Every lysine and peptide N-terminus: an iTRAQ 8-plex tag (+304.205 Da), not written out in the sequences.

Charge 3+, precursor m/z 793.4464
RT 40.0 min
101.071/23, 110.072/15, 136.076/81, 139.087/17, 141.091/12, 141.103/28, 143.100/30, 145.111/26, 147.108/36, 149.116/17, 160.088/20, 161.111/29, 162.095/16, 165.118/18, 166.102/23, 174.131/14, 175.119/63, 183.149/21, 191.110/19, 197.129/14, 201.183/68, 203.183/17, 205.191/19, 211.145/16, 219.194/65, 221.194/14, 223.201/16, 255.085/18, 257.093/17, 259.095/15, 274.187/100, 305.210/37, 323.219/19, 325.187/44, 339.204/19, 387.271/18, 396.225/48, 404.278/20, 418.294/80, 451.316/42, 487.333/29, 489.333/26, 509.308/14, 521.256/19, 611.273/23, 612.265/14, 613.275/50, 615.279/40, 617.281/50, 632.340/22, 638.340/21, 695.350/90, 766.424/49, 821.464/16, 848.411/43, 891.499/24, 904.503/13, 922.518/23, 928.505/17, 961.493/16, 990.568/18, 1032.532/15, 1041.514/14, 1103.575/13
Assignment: LSTSQTPLQQVELFDLVR (prob. 99%)
Mods: only the fixed ones | Chemical formula: C99[13C]7H176N27[15N]O33 | Error: +0.6 ppm | Matched intensity: 28% | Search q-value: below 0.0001 | Order taken from the database: S2-Q5, P7-Q10, E12-L13, F14-D15
Peak assignments: 274.187 [y2], 418.294 [b1], 175.119 [y1], 325.187 [y5(2+)], 305.210 [cleaved tag], 891.499 [y7], 101.071 [immonium Q], 922.518 [b6], 632.340 [y5-NH3], 339.204 [internal-PLQ], 990.568 [y8], 387.271 [y3], 928.505 [y16-H2O(2+)], 821.464 [b5], 904.503 [b6-H2O]

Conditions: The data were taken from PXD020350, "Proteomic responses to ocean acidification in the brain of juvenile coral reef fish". This sample is of Acanthochromis polyacanthus origin. Experimental condition: material: whole brain; time: juvenile, 5 weeks old; extract: protein, tryptic peptides, SCX fractionated; mixed channels: control and elevated CO2 (short-term, long-term, inter-generational) for sensitive and tolerant parental phenotypes. The peptides result from digestion with trypsin. For these measurements the instrument was Q Exactive HF.